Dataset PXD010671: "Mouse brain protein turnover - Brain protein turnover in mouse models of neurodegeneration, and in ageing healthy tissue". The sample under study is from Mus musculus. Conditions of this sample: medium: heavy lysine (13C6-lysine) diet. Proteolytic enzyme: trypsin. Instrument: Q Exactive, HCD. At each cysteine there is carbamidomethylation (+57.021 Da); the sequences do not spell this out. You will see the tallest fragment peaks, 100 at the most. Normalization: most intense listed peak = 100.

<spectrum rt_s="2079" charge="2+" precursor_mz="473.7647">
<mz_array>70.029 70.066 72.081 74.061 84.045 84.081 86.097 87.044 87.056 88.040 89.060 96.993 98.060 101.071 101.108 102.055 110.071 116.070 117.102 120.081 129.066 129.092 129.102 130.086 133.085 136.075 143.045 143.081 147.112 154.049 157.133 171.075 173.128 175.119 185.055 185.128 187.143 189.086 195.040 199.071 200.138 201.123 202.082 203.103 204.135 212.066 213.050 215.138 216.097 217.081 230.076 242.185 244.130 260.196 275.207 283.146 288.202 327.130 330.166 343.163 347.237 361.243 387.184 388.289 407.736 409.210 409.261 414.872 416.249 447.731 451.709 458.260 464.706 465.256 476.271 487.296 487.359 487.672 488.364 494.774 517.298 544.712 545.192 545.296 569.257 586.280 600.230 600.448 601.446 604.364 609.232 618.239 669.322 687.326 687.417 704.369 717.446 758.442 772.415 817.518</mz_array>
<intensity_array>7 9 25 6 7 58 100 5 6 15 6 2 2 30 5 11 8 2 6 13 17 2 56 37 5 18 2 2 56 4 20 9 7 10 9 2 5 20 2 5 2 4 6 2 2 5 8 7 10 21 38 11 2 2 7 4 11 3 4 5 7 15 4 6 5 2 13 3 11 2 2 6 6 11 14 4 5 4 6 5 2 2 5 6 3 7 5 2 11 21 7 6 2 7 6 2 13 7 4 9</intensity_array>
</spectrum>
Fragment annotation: 74.061 = T immonium, 84.081 = K-NH3 immonium, 86.097 = L/I immonium, 87.056 = N immonium, 88.040 = a1, 101.108 = K immonium, 129.102 = y1-H2O, 130.086 = y1-NH3, 147.112 = y1, 202.082 = a2, 212.066 = b2-H2O, 213.050 = b2-NH3, 230.076 = b2, 242.185 = y2-H2O, 260.196 = y2, 330.166 = int. DTL, 343.163 = b3, 361.243 = y3, 407.736 = y7-NH3++, 416.249 = y7++, 458.260 = y4-H2O, 476.271 = y4, 569.257 = b5-NH3, 586.280 = b5, 604.364 = y5, 669.322 = b6-H2O, 687.326 = b6, 717.446 = y6
ID: DNLKDTLK
Match confidence: confident, 99%
Modified residues: none; Mass error: +1.8 ppm; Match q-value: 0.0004; Protein: Auxilin (Dnajc6, Q80TZ3); Species: Mus musculus